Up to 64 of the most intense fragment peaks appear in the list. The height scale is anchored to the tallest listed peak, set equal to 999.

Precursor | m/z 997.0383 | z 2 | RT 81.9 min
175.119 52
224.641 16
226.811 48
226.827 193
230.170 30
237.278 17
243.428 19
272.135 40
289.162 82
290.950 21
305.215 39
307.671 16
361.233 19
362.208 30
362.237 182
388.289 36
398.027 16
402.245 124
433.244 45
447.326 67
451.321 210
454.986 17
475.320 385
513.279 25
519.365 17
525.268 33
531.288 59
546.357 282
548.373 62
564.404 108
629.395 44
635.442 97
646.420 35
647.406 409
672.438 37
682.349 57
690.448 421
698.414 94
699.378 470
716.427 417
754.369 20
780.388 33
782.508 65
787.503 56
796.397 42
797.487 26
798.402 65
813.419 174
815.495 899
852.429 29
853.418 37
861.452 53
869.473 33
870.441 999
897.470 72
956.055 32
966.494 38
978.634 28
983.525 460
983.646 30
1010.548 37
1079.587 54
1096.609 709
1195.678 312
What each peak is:
y1 +R	175.119
y2 +N	289.162
y3 +I	402.245
y4 +E	531.288
y6 +PA	699.378
y7 +N	813.419
y8 +G	870.441
y9 +L	983.525
y10 +L	1096.609
y11 +V	1195.678
b1 +(+304.21)-G	362.237
b2 +I	475.320
b3 +A	546.357
b4 +T	647.406
b5 +C(+47.98)	798.402
b6 +V	897.470
b7 +L	1010.548
y2-17	272.135
y4-18	513.279
y6-17	682.349
y7-17	796.397
y8-18	852.429
y8-17	853.418
y9-17	966.494
y10-17	1079.587
b4-18	629.395
b5-18	780.388
a2	447.326
a6	869.473
PAEIN internal	525.268
cleaved tag	305.215
Putative peptide: (+304.21)-GIATC(+47.98)VLLGNPAEINR, 90%
Calculated mass: 1992.0635 Da; Backbone bonds with an ion: 14 of 15; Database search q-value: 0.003

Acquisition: Peptides were generated by digestion with trypsin. Measured on Orbitrap Fusion Lumos.